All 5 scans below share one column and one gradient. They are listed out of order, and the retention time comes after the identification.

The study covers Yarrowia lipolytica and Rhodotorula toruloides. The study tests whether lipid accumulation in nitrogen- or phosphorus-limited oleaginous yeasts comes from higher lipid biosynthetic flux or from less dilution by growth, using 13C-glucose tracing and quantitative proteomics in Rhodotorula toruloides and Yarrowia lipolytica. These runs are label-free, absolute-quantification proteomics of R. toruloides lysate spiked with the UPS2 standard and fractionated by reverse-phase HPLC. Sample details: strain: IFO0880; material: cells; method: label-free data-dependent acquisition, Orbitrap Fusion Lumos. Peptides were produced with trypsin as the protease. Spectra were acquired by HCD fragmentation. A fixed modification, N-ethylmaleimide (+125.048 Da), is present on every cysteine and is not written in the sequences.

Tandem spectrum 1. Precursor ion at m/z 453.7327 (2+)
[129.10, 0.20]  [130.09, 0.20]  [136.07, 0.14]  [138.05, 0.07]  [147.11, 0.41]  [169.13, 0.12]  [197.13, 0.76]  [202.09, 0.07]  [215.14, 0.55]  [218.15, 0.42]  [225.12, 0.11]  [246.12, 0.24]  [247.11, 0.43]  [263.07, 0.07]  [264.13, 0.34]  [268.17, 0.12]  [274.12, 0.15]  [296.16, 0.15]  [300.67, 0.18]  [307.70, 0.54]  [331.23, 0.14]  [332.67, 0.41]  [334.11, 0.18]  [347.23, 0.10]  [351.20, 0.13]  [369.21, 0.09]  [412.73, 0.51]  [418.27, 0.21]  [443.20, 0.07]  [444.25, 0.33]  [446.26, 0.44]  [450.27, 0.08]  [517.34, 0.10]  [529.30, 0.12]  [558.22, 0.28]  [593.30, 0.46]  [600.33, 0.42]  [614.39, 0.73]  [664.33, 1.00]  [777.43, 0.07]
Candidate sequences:
* ELAM(+15.99)DIAK [0.99]
Assignments:
- 664.33: y6
- 215.14: a2
- 593.30: y5
- 446.26: y4
- 218.15: y2
- 600.33: y6-CH4SO
- 332.67: y6++
- 147.11: y1
- 558.22: b5-H2O
- 129.10: y1-H2O
- 130.09: y1-NH3
- 300.67: y6-CH4SO++
- 334.11: internal AM(+15.99)D
- 296.16: b3-H2O
- 331.23: y3
- 529.30: y5-CH4SO
- 225.12: b2-H2O
- 443.20: b4-H2O
- 263.07: internal M(+15.99)D
Recorded at 29.6 min

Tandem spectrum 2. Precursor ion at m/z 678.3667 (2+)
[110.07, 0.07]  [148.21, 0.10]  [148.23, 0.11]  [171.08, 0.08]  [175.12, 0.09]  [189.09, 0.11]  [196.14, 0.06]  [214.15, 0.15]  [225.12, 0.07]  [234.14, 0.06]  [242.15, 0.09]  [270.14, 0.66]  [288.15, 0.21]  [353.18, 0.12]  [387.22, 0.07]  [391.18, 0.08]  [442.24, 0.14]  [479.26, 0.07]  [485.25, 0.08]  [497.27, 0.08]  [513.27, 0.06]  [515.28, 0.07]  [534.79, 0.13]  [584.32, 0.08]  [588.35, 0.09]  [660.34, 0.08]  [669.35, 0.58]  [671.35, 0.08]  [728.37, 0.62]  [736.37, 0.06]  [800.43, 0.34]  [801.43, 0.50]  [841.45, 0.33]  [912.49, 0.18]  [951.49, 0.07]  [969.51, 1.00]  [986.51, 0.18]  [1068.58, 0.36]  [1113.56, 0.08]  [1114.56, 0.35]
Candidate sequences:
* STVVGAIGSAAHASK [0.99]
Assignments:
- 969.51: y11
- 270.14: b3-H2O
- 728.37: y8
- 1068.58: y12
- 841.45: y9
- 288.15: b3
- 912.49: y10
- 442.24: y4
- 534.79: y12++
- 189.09: b2
- 242.15: internal GAI
- 497.27: b6-H2O
- 485.25: y11++
- 171.08: b2-H2O
- 671.35: y7
- 387.22: b4
- 110.07: H immonium
- 515.28: b6
- 951.49: y11-H2O
- 234.14: y2
- 513.27: y5
Recorded at 35.0 min

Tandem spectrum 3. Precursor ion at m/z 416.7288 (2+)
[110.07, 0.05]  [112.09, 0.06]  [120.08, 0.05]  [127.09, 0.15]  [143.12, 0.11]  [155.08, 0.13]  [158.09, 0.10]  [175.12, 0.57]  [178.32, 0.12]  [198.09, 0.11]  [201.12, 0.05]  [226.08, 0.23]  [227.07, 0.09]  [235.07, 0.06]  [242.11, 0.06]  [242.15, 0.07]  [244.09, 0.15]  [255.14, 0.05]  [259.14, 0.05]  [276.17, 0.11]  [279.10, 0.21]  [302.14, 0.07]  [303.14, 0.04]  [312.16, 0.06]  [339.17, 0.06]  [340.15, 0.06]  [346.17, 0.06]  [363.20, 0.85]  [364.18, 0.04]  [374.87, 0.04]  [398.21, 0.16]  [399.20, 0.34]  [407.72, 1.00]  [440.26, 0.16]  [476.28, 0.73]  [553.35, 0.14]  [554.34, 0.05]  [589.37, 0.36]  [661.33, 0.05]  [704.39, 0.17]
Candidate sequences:
* QDLLTSR [0.95]
Assignments:
- 407.72: parent-H2O++
- 363.20: y3
- 476.28: y4
- 175.12: y1
- 589.37: y5
- 226.08: b2-H2O
- 704.39: y6
- 244.09: b2
- 158.09: y1-NH3
- 227.07: b2-NH3
- 112.09: R-NH3 immonium
- 346.17: y3-NH3
- 339.17: b3-H2O
- 340.15: b3-NH3
Recorded at 31.9 min

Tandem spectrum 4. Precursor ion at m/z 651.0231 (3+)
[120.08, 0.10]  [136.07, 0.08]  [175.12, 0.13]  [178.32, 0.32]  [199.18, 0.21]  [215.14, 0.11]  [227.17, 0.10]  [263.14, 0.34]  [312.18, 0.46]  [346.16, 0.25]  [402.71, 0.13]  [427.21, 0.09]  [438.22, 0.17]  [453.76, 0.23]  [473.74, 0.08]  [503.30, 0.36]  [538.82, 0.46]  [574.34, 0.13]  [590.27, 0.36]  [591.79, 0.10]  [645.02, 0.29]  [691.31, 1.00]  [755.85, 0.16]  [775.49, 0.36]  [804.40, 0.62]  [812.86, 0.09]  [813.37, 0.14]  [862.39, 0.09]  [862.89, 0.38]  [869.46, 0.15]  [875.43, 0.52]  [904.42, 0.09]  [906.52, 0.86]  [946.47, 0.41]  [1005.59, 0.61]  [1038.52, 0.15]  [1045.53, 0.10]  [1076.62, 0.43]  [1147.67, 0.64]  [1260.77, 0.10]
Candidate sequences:
* (-17.03)-QIVVRPVMVAALTYDHR [0.99]
Assignments:
- 691.31: y5
- 906.52: b8
- 1147.67: b11
- 804.40: y6
- 1005.59: b9
- 875.43: y7
- 312.18: y2
- 538.82: b10++
- 1076.62: b10
- 946.47: y8
- 503.30: b9++
- 590.27: y4
- 775.49: b7
- 645.02: parent-H2O+++
- 346.16: y5++
- 453.76: b8++
- 438.22: y7++
- 402.71: y6++
- 574.34: b11++
- 175.12: y1
- 215.14: internal LT
- 1045.53: y9
- 427.21: y3
- 473.74: y8++
- 136.07: Y immonium
Recorded at 79.8 min

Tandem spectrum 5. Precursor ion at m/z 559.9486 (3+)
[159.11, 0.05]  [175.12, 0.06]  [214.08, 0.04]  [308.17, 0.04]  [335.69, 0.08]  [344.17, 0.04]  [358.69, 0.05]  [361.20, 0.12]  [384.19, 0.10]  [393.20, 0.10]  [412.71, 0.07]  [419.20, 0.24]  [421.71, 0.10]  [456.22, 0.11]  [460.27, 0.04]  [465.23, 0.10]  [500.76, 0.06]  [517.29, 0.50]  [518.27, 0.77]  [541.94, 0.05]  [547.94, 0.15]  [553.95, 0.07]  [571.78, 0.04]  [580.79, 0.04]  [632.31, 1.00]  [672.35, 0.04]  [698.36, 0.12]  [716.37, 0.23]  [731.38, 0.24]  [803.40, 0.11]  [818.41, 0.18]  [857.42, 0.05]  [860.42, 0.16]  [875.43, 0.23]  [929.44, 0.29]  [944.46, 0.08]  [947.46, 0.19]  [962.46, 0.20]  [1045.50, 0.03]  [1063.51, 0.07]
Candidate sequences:
* RFDVPTSGSVDGVWR [0.99]
Assignments:
- 632.31: y5
- 518.27: b4
- 517.29: y4
- 929.44: b9-H2O
- 419.20: b3
- 731.38: y6
- 716.37: b6
- 875.43: y8
- 962.46: y9
- 947.46: b9
- 818.41: y7
- 860.42: b8
- 698.36: b6-H2O
- 361.20: y2
- 803.40: b7
- 465.23: b9-H2O++
- 421.71: b8-H2O++
- 393.20: b7-H2O++
- 944.46: y9-H2O
- 553.95: parent-H2O+++
- 1063.51: y10
- 175.12: y1
- 857.42: y8-H2O
- 358.69: b6++
- 308.17: b5++
- 460.27: y3
- 571.78: y11-H2O++
- 580.79: y11++
- 344.17: y2-NH3
- 1045.50: y10-H2O
Recorded at 57.9 min